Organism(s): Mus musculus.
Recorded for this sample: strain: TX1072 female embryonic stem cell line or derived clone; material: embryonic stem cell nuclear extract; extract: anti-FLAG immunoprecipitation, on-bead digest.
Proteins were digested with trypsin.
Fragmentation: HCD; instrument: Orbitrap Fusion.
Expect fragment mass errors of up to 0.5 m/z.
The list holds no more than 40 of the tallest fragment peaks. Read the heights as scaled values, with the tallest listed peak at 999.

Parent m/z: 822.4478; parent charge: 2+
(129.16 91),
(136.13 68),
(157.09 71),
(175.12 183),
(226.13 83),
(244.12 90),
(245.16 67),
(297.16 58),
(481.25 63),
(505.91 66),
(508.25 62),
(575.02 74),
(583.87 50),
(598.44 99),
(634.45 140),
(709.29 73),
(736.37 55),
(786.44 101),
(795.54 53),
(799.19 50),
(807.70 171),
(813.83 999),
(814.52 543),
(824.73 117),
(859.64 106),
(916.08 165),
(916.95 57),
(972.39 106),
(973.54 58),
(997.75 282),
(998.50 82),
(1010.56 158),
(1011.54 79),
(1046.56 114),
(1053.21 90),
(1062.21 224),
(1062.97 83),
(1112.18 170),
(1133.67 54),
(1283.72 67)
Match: RLQLSPWESSVVSR (90%)
Chemical formula: C72H118N22O22
Cleavages seen: 5 of 13
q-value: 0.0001
From protein: Ensconsin (Map7, O88735)
Residues: 215-228
Organism: Mus musculus
Neutral mass: 1642.881 Da
Residues whose order the peaks leave open: R1-L4, P6-E8, S9-V11, V12-S13
Peak annotations: y1 +R (175.12), y6 (634.45), y9 +PWE (1046.56), y10 +S (1133.67), b5 (598.44), b8 +PWE (1010.56), b8^2+ (505.91), b11 +SSV (1283.72), y1-H2O (157.09), y2-H2O (244.12), a1 (129.16), precursor-H2O^2+ (813.83), b8 isotope (1011.54)